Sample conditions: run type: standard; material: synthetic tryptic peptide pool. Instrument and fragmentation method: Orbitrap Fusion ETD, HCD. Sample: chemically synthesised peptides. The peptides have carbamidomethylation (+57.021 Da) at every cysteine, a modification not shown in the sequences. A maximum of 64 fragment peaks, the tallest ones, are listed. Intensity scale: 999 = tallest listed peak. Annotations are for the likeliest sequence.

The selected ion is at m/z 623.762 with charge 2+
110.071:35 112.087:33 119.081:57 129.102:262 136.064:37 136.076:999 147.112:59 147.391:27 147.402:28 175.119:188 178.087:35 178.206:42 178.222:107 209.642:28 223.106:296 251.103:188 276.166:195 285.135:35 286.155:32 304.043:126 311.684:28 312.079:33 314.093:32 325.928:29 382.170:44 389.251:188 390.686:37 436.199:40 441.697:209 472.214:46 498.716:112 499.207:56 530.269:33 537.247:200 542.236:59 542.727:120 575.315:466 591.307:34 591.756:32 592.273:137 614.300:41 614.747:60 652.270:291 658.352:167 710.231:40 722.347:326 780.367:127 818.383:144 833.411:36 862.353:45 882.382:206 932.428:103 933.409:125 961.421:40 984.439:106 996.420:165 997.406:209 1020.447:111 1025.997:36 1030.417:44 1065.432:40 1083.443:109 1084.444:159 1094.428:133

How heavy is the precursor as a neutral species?
First m/z − 1.00728, then × 2: 1245.509 Da.

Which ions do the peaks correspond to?
immonium R-NH3 112.09 | immonium Y 136.08 | y1 175.12 | a2 223.11 | b2 251.10 | y2 276.17 | y3 389.25 | y7++ 441.70 | y8++ 498.72 | y9++ 542.24 | y5 575.32 | parent-CH4SO++ 591.76 | parent-H2O++ 614.75 | y6-CH4SO 658.35 | y6 722.35 | y7-CH4SO 818.38 | y7 882.38 | y8-CH4SO 932.43 | y8 996.42 | y9-H2O 1065.43 | y9 1083.44

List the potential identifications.
YSNCM[+15.9949]GEITR (firm)

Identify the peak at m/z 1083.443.
Assignment for m/z 1083.443: y9, i.e. the last 9 residues (SNCMGEITR), charge 1+.